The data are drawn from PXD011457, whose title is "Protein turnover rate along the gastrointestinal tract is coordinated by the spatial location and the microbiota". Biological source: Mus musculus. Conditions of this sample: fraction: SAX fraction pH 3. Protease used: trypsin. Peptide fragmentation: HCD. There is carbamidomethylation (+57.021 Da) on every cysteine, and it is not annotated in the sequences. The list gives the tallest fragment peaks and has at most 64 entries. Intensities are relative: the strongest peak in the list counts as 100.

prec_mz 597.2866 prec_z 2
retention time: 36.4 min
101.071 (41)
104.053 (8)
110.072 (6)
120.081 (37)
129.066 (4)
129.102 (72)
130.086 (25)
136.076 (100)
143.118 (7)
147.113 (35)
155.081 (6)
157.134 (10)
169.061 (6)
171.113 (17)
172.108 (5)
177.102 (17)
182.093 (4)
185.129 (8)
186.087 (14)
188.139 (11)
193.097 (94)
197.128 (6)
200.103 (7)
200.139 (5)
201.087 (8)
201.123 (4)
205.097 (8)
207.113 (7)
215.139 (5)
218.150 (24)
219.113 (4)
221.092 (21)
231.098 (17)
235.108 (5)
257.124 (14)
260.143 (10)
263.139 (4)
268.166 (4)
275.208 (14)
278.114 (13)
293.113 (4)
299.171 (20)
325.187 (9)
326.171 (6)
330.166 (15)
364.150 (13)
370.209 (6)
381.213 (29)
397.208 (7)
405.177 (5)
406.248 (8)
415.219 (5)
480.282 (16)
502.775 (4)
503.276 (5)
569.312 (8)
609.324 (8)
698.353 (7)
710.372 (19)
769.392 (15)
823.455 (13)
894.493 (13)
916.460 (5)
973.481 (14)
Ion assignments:
147.113	y1+
275.208	y2+
406.248	y3+
569.312	y4+
698.353	y5+
769.392	y6+
916.460	y7+
973.481	y8+
221.092	b2+
278.114	b3+
129.102	y1-H2O+
130.086	y1-NH3+
193.097	a2+
177.102	int(GF-CO)
201.087	int(AE)
205.097	int(GF)
219.113	int(FA)
260.143	int(MK)
293.113	int(EY)
364.150	int(AEY)
405.177	int(GFAE)
104.053	Imm-M
120.081	Imm-F
136.076	Imm-Y
First choice: GYGFAEYMKK [99%]
Chemical formula: C56H80N12O15S; Calculated mass: 1192.5587 Da; Precursor mass error: -0.0 ppm; Share of listed intensity explained: 57%; Backbone bonds with an ion: 8 of 9; Taxon: Mus musculus; Order not fixed by the main ion series: G1-Y2
Further peaks fit a co-eluting peptide: LGQALTEVYAK/2 at m/z 596.83, with b2+ 171.113, y2+ 218.150, b3+ 299.171, b4+ 370.209, y3+ 381.213, y4+ 480.282, y5+ 609.324, y6+ 710.372, y7+ 823.455, y8+ 894.493